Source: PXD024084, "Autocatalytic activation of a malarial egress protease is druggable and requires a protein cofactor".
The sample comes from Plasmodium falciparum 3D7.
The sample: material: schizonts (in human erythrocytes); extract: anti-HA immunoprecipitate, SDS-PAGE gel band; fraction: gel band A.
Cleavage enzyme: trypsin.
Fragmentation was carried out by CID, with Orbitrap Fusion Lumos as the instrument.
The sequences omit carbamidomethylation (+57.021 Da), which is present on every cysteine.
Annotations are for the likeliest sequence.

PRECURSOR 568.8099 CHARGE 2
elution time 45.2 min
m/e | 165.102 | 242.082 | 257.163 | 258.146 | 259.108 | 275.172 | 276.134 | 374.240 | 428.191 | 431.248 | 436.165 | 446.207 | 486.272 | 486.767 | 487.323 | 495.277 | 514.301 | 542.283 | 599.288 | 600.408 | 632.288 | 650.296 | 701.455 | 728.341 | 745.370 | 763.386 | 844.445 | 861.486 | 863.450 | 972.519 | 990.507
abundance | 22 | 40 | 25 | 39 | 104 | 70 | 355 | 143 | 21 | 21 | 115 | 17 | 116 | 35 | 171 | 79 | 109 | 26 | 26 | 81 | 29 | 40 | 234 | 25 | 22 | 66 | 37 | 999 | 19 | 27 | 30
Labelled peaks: y(2) = 275.172, y(3) = 374.240, y(4) = 487.323, y(5) = 600.408, y(6) = 701.455, y(7) = 861.486, y(7)^2 = 431.248, y(8)^2 = 495.277, b(2) = 276.134, b(3) = 436.165, b(5) = 650.296, b(6) = 763.386, b(8) = 990.507, y(2)-H2O = 257.163, y(2)-NH3 = 258.146, y(8)-NH3 = 972.519, y(8)-H2O^2 = 486.272, y(8)-NH3^2 = 486.767, b(2)-NH3 = 259.108, b(5)-H2O = 632.288, b(6)-H2O = 745.370, b(7)-H2O = 844.445
What it could be:
  FQCTLLVQK: almost certain, 99%
Mods: only the fixed ones | Cleavages seen: 8 of 8 | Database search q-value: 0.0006 | Protein match: Serine-repeat antigen protein 6 (SERA6, Q9TY96) | Residues: 335-343 | Taxon: Plasmodium falciparum | Order taken from the database: none